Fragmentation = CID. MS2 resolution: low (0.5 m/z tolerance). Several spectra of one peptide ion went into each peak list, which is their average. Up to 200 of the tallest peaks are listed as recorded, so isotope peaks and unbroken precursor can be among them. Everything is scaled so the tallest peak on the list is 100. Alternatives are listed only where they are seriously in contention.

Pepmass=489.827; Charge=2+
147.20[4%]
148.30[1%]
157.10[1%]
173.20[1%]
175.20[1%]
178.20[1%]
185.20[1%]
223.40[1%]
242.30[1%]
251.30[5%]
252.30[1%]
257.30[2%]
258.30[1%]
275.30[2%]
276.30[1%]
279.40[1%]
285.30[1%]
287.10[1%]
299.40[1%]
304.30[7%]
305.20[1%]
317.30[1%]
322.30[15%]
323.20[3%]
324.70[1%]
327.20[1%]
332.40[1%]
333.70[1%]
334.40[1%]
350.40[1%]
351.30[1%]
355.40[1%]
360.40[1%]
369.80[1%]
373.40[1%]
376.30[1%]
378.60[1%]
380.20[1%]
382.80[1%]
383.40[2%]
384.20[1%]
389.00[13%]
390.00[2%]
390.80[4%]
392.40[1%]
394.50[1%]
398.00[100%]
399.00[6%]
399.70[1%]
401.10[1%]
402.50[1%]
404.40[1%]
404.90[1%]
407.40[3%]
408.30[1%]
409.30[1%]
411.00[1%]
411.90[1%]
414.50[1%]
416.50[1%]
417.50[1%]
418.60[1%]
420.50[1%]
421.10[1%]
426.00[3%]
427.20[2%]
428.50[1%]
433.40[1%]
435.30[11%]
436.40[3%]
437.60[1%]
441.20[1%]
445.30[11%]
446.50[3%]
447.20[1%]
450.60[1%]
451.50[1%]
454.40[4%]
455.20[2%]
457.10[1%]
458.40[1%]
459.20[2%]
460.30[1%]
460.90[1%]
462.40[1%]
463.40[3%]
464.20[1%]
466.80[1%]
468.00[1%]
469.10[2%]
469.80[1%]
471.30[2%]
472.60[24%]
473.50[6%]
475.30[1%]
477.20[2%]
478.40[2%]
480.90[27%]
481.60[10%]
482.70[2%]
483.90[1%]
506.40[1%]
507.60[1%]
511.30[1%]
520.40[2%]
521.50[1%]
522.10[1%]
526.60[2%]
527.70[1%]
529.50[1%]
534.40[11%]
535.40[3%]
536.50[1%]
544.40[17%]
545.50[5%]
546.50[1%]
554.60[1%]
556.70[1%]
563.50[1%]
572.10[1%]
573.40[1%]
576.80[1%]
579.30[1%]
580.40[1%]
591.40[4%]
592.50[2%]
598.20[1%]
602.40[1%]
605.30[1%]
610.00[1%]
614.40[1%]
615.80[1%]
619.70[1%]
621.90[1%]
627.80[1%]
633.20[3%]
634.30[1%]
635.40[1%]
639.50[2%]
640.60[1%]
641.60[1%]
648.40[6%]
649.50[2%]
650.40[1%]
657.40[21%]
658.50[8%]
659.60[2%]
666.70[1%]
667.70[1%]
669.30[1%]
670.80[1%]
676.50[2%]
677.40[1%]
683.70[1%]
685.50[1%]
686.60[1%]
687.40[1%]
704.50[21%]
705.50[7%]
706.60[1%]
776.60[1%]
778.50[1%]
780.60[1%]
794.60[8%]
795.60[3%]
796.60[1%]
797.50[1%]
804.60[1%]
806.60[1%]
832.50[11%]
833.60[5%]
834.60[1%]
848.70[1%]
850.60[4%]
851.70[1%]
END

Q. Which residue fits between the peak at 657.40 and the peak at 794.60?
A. Gap 137.20: histidine (H), residue mass 137.06.

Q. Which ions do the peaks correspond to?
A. 147.20 = y1 +K, 445.30 = y4 +GLK, 544.40 = y5 +V, 657.40 = y6 +L, 794.60 = y7 +H, 398.00 = y7²⁺, 454.40 = y8²⁺ +L, 322.30 = b3 +ALH, 435.30 = b4 +L, 534.40 = b5 +V, 591.40 = b6 +G, 704.50 = b7 +L, 832.50 = b8 +K, 304.30 = b3-H2O, 480.90 = prec-H2O²⁺, 436.40 = b4 isotope, 535.40 = b5 isotope, 545.50 = y5 isotope, 592.50 = b6 isotope, 658.50 = y6 isotope, 705.50 = b7 isotope, 795.60 = y7 isotope, 833.60 = b8 isotope

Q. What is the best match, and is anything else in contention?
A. {"ALHLVGLKK": 0.99}

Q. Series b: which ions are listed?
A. b3, b4, b5, b6, b7 and b8.

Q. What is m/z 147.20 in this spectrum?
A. For m/z 147.20, the assignment is y1: the last residue (K), charge 1+.